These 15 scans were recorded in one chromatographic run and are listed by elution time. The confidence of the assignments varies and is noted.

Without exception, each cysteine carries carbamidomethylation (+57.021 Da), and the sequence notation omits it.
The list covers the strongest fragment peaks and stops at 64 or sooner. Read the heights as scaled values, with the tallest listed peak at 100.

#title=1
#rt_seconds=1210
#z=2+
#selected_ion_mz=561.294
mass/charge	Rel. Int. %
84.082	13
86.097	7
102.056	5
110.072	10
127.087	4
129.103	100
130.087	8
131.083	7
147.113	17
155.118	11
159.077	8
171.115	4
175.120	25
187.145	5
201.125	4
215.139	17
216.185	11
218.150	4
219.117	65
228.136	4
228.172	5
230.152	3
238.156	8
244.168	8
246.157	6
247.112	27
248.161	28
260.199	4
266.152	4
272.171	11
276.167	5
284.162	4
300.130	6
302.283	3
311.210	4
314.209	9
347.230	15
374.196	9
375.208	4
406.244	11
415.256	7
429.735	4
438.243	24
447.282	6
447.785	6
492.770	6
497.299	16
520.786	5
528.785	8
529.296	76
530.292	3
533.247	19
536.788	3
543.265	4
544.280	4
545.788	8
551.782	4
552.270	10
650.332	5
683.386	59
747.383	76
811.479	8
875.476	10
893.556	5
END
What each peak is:
* 175.12 = y1
* 246.16 = y2
* 650.33 = y6
* 747.38 = y7
* 374.20 = y7²⁺
* 875.48 = y8
* 438.24 = y8²⁺
* 247.11 = b2
* 375.21 = b3
* 683.39 = y7-CH4SO
* 811.48 = y8-CH4SO
* 406.24 = y8-CH4SO²⁺
* 429.74 = y8-NH3²⁺
* 311.21 = b3-CH4SO
* 219.12 = a2
* 529.30 = p-CH4SO²⁺
* 84.08 = imm(K-NH3)
Rank 1: M[Oxidation]VKPTGM[Oxidation]VAR
P(correct): 70%
Other possibilities: something unlisted 30%

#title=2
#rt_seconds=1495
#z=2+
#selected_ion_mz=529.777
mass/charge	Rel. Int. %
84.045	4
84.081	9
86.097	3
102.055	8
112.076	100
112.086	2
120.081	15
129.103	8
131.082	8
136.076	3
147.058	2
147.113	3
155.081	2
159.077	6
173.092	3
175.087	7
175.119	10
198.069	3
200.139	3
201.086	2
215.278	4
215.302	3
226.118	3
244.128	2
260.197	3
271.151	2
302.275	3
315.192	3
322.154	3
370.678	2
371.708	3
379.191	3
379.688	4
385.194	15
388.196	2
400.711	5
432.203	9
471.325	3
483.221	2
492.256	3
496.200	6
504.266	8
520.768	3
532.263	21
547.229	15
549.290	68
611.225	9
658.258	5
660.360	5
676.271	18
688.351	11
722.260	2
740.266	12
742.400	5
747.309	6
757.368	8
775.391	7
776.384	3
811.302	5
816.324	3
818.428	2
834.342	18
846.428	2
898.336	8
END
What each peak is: nothing assigned
Rank 1: no reliable match

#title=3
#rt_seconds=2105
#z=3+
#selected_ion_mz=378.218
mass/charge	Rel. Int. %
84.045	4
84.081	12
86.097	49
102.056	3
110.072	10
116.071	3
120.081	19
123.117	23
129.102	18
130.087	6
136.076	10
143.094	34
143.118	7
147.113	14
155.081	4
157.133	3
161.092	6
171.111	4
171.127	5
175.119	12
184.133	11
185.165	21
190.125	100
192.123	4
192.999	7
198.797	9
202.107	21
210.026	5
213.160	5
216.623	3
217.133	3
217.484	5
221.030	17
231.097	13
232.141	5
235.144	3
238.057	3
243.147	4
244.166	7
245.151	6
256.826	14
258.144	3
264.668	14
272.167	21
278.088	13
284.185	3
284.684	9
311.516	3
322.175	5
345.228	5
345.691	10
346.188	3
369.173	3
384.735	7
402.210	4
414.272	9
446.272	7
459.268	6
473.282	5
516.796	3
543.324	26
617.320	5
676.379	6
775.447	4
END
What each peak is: nothing assigned
Rank 1: not identified

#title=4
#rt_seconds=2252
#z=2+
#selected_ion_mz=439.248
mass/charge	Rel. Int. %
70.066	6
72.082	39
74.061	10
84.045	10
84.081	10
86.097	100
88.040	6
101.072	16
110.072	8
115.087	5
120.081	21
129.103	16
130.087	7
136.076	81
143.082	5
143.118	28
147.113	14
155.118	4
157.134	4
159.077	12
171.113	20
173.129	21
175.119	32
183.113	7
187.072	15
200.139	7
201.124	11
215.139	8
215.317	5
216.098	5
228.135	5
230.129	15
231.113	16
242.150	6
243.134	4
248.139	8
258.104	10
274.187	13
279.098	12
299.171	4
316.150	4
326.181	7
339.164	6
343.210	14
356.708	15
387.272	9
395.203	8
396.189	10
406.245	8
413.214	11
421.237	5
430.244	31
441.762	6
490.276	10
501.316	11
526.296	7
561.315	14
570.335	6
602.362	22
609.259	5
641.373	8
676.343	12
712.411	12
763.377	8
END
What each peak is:
* 175.12 = y1
* 274.19 = y2
* 387.27 = y3
* 501.32 = y4
* 602.36 = y5
* 101.07 = a1
* 248.14 = a2
* 430.24 = p-H2O²⁺
* 72.08 = imm(V)
* 74.06 = imm(T)
* 84.05 = imm(Q-NH3)
* 86.10 = imm(L/I)
* 120.08 = imm(F)
Rank 1: QFTNIVR
P(correct): 80%
Other possibilities: something unlisted 20%
Apparently also in the isolation window: LSDAFPAR, charge 2, m/z 438.73; its peaks: b2 201.12, b3 316.15, y3 343.21, y4 490.28, y5 561.32, y6 676.34, y7 763.38

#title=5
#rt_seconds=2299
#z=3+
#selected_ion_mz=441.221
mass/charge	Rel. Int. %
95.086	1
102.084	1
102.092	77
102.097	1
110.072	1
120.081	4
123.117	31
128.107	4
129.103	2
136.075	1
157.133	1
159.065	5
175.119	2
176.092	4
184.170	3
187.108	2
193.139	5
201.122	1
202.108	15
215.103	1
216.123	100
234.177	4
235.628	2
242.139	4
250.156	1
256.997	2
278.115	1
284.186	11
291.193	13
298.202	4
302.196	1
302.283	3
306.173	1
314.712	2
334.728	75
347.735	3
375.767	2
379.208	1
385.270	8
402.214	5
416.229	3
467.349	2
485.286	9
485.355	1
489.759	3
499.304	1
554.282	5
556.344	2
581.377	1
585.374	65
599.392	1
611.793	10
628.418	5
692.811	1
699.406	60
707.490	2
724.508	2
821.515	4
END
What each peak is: nothing assigned
Rank 1: unidentified

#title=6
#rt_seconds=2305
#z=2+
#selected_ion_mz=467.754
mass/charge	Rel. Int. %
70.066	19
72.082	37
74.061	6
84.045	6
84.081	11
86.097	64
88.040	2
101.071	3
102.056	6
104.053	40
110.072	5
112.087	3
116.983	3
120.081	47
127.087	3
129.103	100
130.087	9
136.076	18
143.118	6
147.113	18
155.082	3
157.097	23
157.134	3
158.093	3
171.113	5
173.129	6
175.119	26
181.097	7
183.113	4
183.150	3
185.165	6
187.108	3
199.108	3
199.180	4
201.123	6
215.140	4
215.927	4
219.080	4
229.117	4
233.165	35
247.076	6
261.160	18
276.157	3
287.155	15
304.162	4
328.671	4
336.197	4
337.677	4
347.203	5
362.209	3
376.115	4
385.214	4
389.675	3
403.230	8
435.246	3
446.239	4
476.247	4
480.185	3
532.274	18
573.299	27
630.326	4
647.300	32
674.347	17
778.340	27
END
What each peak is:
* 175.12 = y1
* 347.20 = y3
* 476.25 = y4
* 573.30 = y5
* 287.16 = y5²⁺
* 674.35 = y6
* 337.68 = y6²⁺
* 261.16 = b2
* 362.21 = b3
* 158.09 = y1-NH3
* 328.67 = y6-H2O²⁺
* 385.21 = y7-H2O²⁺
* 233.17 = a2
* 70.07 = imm(P)
* 74.06 = imm(T)
* 84.05 = imm(E-H2O)
* 86.10 = imm(L/I)
* 102.06 = imm(E)
* 112.09 = imm(R-NH3)
* 120.08 = imm(F)
Rank 1: FLTPETAR
P(correct): 70%
Other possibilities: something unlisted 30%
Apparently also in the isolation window: GVMDEVER, charge 2, m/z 467.72; its peaks: b2 157.10, y2 304.16, y3 403.23, y4 532.27, y5 647.30, y6 778.34

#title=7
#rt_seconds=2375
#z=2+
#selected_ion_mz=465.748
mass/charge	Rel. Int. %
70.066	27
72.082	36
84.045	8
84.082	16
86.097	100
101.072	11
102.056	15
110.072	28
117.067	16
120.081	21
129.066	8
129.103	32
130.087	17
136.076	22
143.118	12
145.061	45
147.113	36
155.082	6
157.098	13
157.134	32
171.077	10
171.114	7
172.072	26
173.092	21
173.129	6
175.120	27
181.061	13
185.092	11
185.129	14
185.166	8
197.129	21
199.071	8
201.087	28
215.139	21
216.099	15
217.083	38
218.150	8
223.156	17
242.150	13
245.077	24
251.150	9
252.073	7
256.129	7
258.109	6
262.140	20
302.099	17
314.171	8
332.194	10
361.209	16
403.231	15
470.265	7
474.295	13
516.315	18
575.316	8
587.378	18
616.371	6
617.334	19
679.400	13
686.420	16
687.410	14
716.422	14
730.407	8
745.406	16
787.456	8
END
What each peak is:
* 147.11 = y1
* 218.15 = y2
* 332.19 = y3
* 403.23 = y4
* 516.32 = y5
* 686.42 = y7
* 245.08 = b2
* 302.10 = b3
* 129.10 = y1-H2O
* 130.09 = y1-NH3
* 217.08 = a2
* 84.05 = imm(E-H2O)
* 84.08 = imm(K-NH3)
* 86.10 = imm(L/I)
* 102.06 = imm(E)
Rank 1: DEGLLANAK
P(correct): 98%
Other possibilities: none

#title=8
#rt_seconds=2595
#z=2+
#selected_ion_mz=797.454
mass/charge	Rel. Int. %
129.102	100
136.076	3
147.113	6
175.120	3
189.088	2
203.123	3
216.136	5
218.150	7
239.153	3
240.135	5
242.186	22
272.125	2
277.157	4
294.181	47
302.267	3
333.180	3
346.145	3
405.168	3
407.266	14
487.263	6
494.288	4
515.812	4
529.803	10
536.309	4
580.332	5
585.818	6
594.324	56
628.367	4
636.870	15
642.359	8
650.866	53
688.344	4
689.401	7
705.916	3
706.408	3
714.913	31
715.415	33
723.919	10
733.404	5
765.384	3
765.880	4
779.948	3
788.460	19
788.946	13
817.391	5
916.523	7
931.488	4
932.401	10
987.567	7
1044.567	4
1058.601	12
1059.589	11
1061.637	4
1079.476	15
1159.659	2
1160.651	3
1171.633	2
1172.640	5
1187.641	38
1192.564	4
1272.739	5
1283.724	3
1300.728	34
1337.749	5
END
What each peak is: nothing assigned
Rank 1: unknown

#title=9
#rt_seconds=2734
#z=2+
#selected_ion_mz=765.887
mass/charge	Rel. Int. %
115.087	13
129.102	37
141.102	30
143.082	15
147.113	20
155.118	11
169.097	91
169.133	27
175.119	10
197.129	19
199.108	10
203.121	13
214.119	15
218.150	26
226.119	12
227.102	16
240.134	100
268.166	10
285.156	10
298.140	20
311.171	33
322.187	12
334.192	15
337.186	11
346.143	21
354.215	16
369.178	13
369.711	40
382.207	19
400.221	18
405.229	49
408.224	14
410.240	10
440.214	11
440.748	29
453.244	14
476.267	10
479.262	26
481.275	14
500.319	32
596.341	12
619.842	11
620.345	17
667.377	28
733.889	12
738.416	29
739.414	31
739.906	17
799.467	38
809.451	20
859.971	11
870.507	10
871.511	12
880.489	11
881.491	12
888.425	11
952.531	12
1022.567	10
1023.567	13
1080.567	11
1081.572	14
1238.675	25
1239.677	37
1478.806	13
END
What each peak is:
* 147.11 = y1
* 218.15 = y2
* 738.42 = y7
* 369.71 = y7²⁺
* 809.45 = y8
* 405.23 = y8²⁺
* 880.49 = y9
* 440.75 = y9²⁺
* 1080.57 = y11
* 888.43 = b9-H2O
* 881.49 = y9 iso1
* 1081.57 = y11 iso1
Rank 1: FTAMAEAALAQAHAK
P(correct): 25%
Other possibilities: something unlisted 75%

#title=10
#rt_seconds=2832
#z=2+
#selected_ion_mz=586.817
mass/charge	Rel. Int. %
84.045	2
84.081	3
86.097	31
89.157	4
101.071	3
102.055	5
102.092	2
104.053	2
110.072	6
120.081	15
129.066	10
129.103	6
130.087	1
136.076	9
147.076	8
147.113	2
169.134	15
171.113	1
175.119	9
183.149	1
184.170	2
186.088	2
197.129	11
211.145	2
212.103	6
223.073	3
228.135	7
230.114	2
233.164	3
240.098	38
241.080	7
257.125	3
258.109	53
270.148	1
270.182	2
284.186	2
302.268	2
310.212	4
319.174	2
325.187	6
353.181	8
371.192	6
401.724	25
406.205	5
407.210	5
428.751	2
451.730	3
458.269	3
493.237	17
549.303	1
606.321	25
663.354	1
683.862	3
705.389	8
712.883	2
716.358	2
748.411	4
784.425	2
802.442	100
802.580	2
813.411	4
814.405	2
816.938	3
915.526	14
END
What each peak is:
* 175.12 = y1
* 319.17 = y3
* 406.21 = y4
* 493.24 = y5
* 606.32 = y6
* 705.39 = y7
* 802.44 = y8
* 401.72 = y8²⁺
* 915.53 = y9
* 458.27 = y9²⁺
* 258.11 = b2
* 371.19 = b3
* 784.43 = y8-H2O
* 240.10 = b2-H2O
* 241.08 = b2-NH3
* 353.18 = b3-H2O
* 549.30 = b5-H2O
* 102.06 = a1
* 230.11 = a2
* 169.13 = internal PV-CO
* 183.15 = internal LP-CO
* 197.13 = internal PV
* 211.15 = internal LP
* 310.21 = internal LPV
* 84.05 = imm(E-H2O)
* 86.10 = imm(L/I)
* 101.07 = imm(Q)
Rank 1: EQLPVLSSGSR
P(correct): 99%
Other possibilities: none

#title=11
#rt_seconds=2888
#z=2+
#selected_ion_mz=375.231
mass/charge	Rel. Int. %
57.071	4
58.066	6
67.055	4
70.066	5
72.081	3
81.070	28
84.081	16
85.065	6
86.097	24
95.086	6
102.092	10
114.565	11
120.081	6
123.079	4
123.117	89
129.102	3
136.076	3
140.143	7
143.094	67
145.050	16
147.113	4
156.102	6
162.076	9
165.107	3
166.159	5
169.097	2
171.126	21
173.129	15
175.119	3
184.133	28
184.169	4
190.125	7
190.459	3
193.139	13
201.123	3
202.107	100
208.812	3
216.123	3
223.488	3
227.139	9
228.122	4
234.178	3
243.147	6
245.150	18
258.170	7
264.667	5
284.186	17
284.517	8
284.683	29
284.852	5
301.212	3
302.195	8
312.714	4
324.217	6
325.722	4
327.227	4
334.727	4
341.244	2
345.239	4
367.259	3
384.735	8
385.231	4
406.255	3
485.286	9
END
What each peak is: nothing assigned
Rank 1: not identified

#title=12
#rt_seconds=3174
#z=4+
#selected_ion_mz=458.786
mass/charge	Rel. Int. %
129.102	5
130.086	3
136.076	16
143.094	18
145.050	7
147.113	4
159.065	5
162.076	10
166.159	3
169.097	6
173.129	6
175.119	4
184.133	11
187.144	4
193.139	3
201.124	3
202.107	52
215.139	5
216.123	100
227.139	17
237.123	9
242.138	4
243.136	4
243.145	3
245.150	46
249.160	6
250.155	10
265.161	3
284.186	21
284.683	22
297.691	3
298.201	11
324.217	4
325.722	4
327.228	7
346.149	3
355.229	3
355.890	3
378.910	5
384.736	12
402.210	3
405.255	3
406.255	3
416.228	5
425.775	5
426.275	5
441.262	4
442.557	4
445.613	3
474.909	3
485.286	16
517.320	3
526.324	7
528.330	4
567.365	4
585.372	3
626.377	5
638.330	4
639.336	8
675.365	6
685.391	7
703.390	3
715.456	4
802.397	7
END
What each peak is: nothing assigned
Rank 1: unknown

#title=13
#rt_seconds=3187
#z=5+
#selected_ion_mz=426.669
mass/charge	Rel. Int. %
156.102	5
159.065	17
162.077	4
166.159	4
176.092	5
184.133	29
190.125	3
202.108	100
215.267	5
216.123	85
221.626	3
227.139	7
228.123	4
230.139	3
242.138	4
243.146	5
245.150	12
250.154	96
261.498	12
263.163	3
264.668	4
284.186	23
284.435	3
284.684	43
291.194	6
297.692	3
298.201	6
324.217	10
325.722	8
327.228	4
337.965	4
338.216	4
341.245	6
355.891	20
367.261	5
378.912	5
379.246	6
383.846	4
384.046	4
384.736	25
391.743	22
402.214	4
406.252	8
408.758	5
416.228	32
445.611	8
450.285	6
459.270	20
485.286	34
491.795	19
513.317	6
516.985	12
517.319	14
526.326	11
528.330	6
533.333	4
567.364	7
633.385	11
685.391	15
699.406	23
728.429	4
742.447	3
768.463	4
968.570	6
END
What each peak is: nothing assigned
Rank 1: no confident match

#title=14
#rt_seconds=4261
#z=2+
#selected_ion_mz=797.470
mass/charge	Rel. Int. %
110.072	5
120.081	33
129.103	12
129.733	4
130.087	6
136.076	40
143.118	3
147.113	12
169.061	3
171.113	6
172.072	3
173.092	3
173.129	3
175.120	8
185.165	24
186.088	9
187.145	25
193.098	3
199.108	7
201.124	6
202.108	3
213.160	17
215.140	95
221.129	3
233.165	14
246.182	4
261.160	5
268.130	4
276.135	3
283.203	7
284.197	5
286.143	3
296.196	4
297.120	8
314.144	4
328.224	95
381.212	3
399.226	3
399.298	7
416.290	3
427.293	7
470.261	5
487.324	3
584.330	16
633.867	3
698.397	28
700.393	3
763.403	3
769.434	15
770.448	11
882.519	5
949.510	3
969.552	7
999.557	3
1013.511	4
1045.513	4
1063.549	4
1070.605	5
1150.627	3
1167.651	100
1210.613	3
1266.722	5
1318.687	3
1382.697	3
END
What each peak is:
* 175.12 = y1
* 698.40 = y6
* 769.43 = y7
* 882.52 = y8
* 969.55 = y9
* 1070.61 = y10
* 1167.65 = y11
* 584.33 = y11²⁺
* 1266.72 = y12
* 633.87 = y12²⁺
* 215.14 = b2
* 328.22 = b3
* 427.29 = b4
* 1150.63 = y11-NH3
* 187.15 = a2
* 399.30 = a4
* 171.11 = internal PT-CO
* 173.13 = internal SL-CO
* 186.09 = internal QG
* 199.11 = internal PT
* 201.12 = internal SL
* 268.13 = internal PTS-H2O
* 286.14 = internal PTS
* 399.23 = internal PTSL
* 470.26 = internal PTSLA
Rank 1: TLLVPTSLAPQGQLR
P(correct): 99%
Other possibilities: none
Apparently also in the isolation window: IVATFNSVM[Oxidation]LADGLK, charge 2, m/z 797.93; its peaks: y1 147.11, b2 213.16, b3 284.20, y7 763.40, y9 949.51, y10 1063.55, y11 1210.61, y13 1382.70

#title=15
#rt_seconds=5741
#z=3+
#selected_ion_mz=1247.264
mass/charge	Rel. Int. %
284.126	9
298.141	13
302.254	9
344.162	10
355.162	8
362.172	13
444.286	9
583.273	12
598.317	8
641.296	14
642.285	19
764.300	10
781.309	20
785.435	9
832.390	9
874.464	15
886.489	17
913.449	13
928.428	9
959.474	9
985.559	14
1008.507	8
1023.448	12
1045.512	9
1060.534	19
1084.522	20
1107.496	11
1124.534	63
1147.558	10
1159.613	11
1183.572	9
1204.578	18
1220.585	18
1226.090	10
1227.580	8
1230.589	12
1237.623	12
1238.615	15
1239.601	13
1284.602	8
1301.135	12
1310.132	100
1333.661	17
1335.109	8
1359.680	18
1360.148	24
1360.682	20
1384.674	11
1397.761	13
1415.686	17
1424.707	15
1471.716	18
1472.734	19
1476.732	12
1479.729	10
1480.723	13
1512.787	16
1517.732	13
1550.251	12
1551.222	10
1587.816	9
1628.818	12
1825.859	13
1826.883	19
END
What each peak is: nothing assigned
Rank 1: no reliable match

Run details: Sample species: Ectocarpus siliculosus. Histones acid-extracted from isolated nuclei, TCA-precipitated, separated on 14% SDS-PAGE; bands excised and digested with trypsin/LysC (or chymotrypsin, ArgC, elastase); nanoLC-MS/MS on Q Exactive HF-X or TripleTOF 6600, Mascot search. Digestion: trypsin. Which instrument and fragmentation? Q Exactive HF-X and HCD.